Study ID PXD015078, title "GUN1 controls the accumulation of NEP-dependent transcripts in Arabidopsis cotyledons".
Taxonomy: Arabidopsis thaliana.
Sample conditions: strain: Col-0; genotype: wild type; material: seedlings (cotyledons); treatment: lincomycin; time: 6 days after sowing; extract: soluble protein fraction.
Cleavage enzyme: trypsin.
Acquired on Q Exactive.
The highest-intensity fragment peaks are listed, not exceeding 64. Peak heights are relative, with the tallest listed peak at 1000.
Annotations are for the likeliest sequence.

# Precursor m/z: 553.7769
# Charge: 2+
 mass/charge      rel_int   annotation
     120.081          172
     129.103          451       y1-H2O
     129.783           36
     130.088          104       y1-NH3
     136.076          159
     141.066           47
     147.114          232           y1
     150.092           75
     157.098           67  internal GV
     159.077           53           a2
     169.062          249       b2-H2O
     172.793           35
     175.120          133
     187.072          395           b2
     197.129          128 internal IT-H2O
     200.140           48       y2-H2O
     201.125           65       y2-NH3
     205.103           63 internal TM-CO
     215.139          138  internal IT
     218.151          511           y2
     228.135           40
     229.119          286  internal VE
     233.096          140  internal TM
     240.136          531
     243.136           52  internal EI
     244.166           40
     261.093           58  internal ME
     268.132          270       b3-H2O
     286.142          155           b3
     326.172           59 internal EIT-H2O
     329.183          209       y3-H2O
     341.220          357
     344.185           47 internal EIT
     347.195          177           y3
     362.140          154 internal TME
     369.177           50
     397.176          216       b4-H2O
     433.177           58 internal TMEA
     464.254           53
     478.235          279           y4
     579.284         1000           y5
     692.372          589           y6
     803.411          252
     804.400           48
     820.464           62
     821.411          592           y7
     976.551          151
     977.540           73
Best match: EGVEITMEAK
Chance of being right: 99%
Chemical formula: C46H79N11O18S
Share of listed intensity explained: 75%
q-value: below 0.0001
Order not shown by the fragments: E1-G2